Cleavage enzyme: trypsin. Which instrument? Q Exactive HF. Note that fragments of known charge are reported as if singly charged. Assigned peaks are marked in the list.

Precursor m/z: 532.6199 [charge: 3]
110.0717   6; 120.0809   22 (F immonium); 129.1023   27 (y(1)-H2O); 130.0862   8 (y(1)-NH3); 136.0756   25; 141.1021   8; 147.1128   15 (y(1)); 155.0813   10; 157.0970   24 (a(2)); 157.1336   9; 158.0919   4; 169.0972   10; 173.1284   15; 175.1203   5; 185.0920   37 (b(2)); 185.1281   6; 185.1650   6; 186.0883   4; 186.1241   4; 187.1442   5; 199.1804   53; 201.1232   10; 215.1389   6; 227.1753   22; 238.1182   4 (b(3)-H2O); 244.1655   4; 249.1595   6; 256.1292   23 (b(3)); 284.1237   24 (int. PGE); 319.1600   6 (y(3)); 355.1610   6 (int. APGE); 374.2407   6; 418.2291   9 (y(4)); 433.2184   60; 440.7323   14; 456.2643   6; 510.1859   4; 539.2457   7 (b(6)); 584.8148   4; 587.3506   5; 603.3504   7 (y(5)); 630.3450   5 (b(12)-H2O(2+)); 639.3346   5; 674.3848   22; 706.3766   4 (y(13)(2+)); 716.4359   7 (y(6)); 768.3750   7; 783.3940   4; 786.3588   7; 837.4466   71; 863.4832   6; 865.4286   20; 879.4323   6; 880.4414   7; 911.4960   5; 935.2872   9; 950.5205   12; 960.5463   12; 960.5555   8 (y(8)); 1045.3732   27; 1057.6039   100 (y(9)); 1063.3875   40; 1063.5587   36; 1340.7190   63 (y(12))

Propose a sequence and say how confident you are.
SPAPGEPPFIK[Carbamidomethyl]VGDK
Confidence: good

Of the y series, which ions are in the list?
y1, y3, y4, y5, y6, y8, y9, y12 and y13.

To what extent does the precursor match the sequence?
The calculated m/z equals 532.6191; accordingly, the error equals +1.5 ppm.